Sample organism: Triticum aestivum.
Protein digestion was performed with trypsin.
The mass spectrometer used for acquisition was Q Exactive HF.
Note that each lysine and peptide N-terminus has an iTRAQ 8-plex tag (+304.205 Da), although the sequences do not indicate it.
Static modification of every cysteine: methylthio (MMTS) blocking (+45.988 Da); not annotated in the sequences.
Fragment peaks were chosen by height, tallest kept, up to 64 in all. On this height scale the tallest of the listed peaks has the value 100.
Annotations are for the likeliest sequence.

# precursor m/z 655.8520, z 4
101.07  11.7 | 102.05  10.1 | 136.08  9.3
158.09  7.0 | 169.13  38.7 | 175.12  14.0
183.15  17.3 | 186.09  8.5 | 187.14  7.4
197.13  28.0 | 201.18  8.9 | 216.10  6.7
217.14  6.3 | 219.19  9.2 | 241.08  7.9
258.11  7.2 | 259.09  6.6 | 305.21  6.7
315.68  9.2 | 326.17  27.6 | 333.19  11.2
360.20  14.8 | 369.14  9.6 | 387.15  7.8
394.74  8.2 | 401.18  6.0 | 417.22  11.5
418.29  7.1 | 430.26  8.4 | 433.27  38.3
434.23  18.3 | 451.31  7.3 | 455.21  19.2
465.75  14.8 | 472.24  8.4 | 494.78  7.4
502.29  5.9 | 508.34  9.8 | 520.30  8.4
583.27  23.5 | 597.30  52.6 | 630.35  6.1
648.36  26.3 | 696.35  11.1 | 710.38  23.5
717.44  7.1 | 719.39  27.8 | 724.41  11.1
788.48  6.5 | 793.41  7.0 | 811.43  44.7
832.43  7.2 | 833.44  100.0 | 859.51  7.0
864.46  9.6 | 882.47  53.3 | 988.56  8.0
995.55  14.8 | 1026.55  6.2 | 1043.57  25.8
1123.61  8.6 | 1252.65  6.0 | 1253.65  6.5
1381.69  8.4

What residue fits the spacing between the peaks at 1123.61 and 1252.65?
A difference of 129.04 is observed; it matches glutamate (E), residue mass 129.04.

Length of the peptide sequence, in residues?
It contains 21 residues.

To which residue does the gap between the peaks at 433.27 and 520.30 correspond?
The two peaks differ by 87.03; this matches serine (S), residue mass 87.03.

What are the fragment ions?
  101.07 immonium Q
  102.05 immonium E
  136.08 immonium Y
  158.09 y1-NH3
  169.13 internal PV-CO
  175.12 y1
  186.09 internal AN
  197.13 internal PV
  216.10 internal SQ
  241.08 internal EE-H2O
  258.11 internal EQ
  259.09 internal EE
  305.21 cleaved tag
  326.17 internal PVE
  333.19 y3
  369.14 internal EEQ-H2O
  387.15 internal EEQ
  401.18 internal SQAN
  433.27 b1
  434.23 y4
  455.21 internal PVEE
  502.29 b2-H2O
  520.30 b2
  583.27 internal PVEEQ
  597.30 y5
  630.35 b3-H2O
  648.36 b3
  696.35 internal PVEEQI
  710.38 y6
  719.39 b4
  793.41 y7-H2O
  811.43 y7
  833.44 b5
  864.46 y8-H2O
  882.47 y8
  995.55 y9
  1026.55 b7-NH3
  1043.57 b7
  1123.61 y10
  1252.65 y11
  1253.65 y11 iso1
  1381.69 y12

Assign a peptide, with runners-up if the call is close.
QSQANPLPVEEQIATIYTGTR (0.99)

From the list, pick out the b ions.
b1, b2, b3, b4, b5 and b7.